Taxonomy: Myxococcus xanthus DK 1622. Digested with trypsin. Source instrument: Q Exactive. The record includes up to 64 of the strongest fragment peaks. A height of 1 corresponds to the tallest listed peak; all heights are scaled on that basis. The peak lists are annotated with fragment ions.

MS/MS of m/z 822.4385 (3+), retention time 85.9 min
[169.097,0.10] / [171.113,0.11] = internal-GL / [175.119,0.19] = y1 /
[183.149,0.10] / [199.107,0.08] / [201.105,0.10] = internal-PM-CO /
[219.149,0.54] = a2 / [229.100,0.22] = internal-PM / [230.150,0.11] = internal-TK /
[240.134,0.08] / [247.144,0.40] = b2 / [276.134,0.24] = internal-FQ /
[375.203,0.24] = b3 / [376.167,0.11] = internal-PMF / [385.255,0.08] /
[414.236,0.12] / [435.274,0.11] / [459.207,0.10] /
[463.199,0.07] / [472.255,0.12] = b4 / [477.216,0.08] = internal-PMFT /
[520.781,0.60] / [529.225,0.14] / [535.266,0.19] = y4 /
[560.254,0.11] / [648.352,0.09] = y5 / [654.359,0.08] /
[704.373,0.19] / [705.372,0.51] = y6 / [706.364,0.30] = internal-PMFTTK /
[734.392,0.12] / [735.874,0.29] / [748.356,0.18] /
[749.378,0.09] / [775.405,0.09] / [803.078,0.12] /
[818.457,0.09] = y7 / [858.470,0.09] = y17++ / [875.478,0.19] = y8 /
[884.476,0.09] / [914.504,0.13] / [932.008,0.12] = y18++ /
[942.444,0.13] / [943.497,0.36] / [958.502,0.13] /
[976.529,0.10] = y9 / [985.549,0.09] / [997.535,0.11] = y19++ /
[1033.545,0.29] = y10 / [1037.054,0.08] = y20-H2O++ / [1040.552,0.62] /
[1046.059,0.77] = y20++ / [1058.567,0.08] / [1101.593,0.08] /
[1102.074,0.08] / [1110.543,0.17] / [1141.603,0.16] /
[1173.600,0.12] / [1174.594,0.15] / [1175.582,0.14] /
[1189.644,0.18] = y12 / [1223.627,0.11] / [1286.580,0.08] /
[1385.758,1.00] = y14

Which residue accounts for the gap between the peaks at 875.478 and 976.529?
The two peaks differ by 101.051; this matches threonine (T), residue mass 101.048.

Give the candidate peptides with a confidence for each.
VFQPMFTTKPVGVGTGLGLSIC(cam)R [confident]

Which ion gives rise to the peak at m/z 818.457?
The annotation at m/z 818.457 is y7, which stands for the last 7 residues (LGLSICR), charge 1+.

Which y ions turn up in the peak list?
y1, y4, y5, y6, y7, y8, y9, y10, y12, y14, y17, y18, y19 and y20.